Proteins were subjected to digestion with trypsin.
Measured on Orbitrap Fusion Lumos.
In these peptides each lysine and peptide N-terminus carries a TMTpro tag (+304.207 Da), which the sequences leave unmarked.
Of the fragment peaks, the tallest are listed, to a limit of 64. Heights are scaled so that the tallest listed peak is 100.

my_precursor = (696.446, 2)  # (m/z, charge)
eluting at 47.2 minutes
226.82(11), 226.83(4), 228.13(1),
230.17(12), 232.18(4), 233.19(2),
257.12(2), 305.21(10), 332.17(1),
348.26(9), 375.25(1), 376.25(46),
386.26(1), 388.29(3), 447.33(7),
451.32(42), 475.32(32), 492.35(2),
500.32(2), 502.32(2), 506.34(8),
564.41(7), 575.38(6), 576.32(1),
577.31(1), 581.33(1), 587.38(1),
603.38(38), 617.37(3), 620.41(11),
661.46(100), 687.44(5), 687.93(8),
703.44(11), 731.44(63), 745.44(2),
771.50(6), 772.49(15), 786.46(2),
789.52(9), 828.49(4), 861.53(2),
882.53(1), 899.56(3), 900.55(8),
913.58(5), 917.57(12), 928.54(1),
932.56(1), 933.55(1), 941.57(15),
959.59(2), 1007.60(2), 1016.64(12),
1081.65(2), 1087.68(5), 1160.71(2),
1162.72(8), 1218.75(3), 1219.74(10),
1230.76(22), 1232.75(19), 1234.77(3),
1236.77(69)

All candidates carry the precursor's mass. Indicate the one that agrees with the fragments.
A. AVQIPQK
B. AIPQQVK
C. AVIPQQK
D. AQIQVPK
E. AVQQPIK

E = AVQQPIK. Matched fragment ions of the b and y series: 8 for A, 4 for B, 6 for C, 5 for D and 12 for E.

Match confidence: 99%
Interpreted peaks:
mz,ion
661.46,y3
731.44,b4
376.25,b1
451.32,y1
603.38,b3
475.32,b2
941.57,b6
772.49,y4-NH3
1016.64,y6
917.57,y5
703.44,a4
305.21,cleaved tag
348.26,a1
789.52,y4
900.55,y5-NH3
687.93,prec-NH3^2+
447.33,a2
564.41,y2
575.38,a3
771.50,y4-H2O
687.44,prec-H2O^2+
913.58,a6
828.49,b5
257.12,internal QQ
228.13,internal VQ